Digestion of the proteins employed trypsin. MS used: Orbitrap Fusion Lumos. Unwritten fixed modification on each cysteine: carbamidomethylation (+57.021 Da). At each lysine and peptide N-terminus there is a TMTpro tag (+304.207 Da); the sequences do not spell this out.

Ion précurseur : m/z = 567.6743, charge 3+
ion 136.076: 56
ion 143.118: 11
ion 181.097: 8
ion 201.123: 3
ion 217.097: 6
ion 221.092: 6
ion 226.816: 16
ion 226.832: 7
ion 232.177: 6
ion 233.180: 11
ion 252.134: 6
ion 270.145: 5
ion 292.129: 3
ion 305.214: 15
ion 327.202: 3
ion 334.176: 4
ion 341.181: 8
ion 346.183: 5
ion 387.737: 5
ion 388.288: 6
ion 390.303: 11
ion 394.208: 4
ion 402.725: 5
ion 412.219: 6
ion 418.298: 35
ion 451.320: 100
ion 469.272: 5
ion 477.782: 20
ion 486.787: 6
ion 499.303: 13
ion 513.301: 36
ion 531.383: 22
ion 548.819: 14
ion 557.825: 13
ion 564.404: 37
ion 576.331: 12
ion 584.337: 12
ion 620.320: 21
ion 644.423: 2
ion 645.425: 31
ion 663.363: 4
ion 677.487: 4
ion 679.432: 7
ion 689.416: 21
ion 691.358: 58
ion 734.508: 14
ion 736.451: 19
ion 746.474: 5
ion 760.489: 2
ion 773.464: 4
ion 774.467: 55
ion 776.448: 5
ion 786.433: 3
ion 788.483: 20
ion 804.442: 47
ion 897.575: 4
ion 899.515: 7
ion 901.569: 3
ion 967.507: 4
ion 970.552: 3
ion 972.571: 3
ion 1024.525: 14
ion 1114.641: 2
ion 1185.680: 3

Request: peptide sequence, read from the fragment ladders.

The precursor at m/z 567.6743 with charge 3+ has a neutral mass of 1700.001 Da.

The y series is read from the C-terminus and starts from water plus a proton (19.018):
y1 451.320: +432.302 = K(+304.21)
y2 564.404: +113.084 = L/I
y3 677.487: +113.083 = L/I
y4 734.508: +57.021 = G
y5 897.575: +163.067 = Y
What remains between the final y ion and the whole peptide (MH+)? 803.43 = a gap of unknown composition

b ladder, read from the N-terminal end, beginning with a proton (1.007):
b(n) 620.320: +619.313 = a gap consistent with E + W, after taking off the terminal +304.21
b(n) 691.358: +71.038 = A
b(n) 804.442: +113.084 = L/I
b(n) 967.507: +163.065 = Y
b(n) 1024.525: +57.018 = G
Last b -> MH+ - H2O (whole peptide): 658.47 = a gap of unknown composition

What the steps support is (619.313 Da)ALYGLLK; they leave the rest open. Mass does not tell L from I, so L stands for either.

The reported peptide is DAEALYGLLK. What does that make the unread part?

Gap 619.313 -> [TMTpro]-DAE (619.314)
Peptide mass: 1700.001 Da (calculated).

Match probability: 99%
Peak assignments: 451.32 [y_1] | 564.40 [y_2] | 677.49 [y_3] | 734.51 [y_4] | 897.58 [y_5] | 620.32 [b_3] | 691.36 [b_4] | 804.44 [b_5] | 967.51 [b_6] | 1024.53 [b_7] | 786.43 [b_5-H2O] | 663.36 [a_4] | 776.45 [a_5] | 334.18 [LYG internal] | 136.08 [immonium Y] | 305.21 [whole tag]